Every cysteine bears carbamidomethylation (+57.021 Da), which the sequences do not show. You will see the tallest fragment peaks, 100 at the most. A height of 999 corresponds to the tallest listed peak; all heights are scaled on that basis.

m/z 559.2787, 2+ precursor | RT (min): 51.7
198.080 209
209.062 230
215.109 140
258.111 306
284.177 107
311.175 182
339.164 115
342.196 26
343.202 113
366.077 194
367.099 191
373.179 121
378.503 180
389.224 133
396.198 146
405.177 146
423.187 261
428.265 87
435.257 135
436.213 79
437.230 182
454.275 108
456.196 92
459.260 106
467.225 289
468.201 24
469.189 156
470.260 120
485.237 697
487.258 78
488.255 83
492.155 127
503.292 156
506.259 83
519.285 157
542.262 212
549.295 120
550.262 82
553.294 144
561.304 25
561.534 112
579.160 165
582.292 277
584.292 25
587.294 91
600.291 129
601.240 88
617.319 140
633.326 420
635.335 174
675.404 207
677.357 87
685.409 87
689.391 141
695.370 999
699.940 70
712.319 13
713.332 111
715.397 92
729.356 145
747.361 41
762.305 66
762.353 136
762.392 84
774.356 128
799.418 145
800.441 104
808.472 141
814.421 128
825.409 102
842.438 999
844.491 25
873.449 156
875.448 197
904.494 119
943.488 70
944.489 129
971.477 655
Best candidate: QNLEPLFEQ - very high
Mods: none | Error: -2.0 ppm | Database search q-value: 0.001 | Peptide ends: one end was not made by the enzyme | Order taken from the database: Q1-N2
Annotation: 423.19 = y3, 633.33 = y5, 762.35 = y6, 875.45 = y7, 485.24 = b4, 582.29 = b5, 695.37 = b6, 842.44 = b7, 971.48 = b8, 258.11 = y2-H2O, 405.18 = y3-H2O, 339.16 = b3-NH3, 467.23 = b4-H2O, 468.20 = b4-NH3, 677.36 = b6-H2O, 825.41 = b7-NH3, 943.49 = a8

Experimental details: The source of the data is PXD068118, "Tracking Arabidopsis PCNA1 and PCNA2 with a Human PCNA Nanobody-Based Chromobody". This one is from Arabidopsis thaliana. Conditions of this sample: material: flower buds; treatment: pull-down with RFP-Trap; extract: formaldehyde cross-linked RFP-Trap immunoprecipitate. Protease for the digest: trypsin. Which instrument? timsTOF Pro 2.